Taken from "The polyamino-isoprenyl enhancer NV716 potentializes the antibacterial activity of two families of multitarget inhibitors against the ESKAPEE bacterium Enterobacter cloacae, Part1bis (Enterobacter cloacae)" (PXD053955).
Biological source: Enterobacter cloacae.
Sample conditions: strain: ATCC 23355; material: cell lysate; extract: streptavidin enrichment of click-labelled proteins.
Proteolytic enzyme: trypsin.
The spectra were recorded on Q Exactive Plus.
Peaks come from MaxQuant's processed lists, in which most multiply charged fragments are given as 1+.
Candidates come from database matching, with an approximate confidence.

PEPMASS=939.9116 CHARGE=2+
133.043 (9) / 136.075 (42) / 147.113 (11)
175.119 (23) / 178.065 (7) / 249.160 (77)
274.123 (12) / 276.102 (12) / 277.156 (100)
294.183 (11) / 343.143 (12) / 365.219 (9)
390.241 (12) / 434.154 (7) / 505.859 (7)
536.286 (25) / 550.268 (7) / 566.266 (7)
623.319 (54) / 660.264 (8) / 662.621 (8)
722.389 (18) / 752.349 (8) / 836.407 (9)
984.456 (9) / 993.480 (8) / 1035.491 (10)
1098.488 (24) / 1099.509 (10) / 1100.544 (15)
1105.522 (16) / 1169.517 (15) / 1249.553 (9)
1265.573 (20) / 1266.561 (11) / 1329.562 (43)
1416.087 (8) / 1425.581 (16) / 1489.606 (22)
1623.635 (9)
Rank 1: LYLC[+57.0215]C[+57.0215]ADNM[+15.9949]VSGNAFK - 0.99
Monoisotopic mass: 1877.8110 Da | Precursor error: -1.3 ppm | Explained intensity: 77% | Bond coverage: 11 of 15 | Source protein: Peptidase B (pepB, A0A427KIS4) | Taxon: Enterobacter cloacae | Neutral mass: 1877.809 Da
Fragment annotation: y1 at 147.11, y2 at 294.18, y3 at 365.22, y5 at 536.29, y6 at 623.32, y7 at 722.39, y10 at 1098.49, y11 at 1169.52, y12 at 1329.56, y13 at 1489.61, b2 at 277.16, b3 at 390.24, b4 at 550.27, y11-CH4SO at 1105.52, y12-CH4SO at 1265.57, y13-CH4SO at 1425.58, a2 at 249.16, LC[+57.0215] internal at 274.12, LC[+57.0215]C[+57.0215] internal at 434.15, imm. C(cam) at 133.04, imm. Y at 136.08, y10 iso1 at 1099.51, y12-CH4SO iso1 at 1266.56